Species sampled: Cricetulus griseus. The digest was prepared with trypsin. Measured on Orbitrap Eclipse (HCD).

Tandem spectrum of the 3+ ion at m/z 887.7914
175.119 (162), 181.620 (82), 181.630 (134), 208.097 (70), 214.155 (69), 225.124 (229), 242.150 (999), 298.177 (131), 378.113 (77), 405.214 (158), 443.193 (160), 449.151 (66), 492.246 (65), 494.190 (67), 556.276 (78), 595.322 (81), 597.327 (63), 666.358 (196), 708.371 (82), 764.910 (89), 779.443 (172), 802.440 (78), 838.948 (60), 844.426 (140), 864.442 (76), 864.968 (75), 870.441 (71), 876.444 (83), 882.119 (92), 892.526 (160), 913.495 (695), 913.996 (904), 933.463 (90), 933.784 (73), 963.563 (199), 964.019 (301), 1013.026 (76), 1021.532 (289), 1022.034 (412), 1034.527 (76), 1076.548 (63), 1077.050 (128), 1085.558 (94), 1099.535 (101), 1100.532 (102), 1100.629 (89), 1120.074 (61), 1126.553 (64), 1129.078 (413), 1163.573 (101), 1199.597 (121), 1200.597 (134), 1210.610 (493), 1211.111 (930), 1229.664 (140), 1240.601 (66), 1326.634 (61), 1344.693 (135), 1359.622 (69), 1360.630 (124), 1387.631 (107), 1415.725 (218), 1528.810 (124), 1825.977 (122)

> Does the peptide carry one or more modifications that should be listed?
No reportable modification.

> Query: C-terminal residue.
Arginine, written R.

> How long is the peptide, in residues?
Its length is 24 residues.

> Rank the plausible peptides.
1. LQYSQDTPSLLADEHALIASYVAR (almost certain)

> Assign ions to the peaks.
175.119: y1
595.322: y5
666.358: y6
779.443: y7
892.526: y8
963.563: y9
1100.629: y10
1229.664: y11
1344.693: y12
1415.725: y13
708.371: y13++
1528.810: y14
764.910: y14++
864.968: y16++
1825.977: y17
913.495: y17++
964.019: y18++
1021.532: y19++
1085.558: y20++
1129.078: y21++
1210.610: y22++
242.150: b2
405.214: b3
492.246: b4
1013.026: y19-NH3++
1076.548: y20-H2O++
1077.050: y20-NH3++
1120.074: y21-H2O++
225.124: b2-NH3
1199.597: b22-H2O++
214.155: a2
882.119: p-NH3+++
298.177: int(PSL)
494.190: int(YSQD)
597.327: int(PSLLAD)
913.996: y17++ 13C
1022.034: y19++ 13C
1211.111: y22++ 13C

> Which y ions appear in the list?
y1, y5, y6, y7, y8, y9, y10, y11, y12, y13, y14, y16, y17, y18, y19, y20, y21 and y22.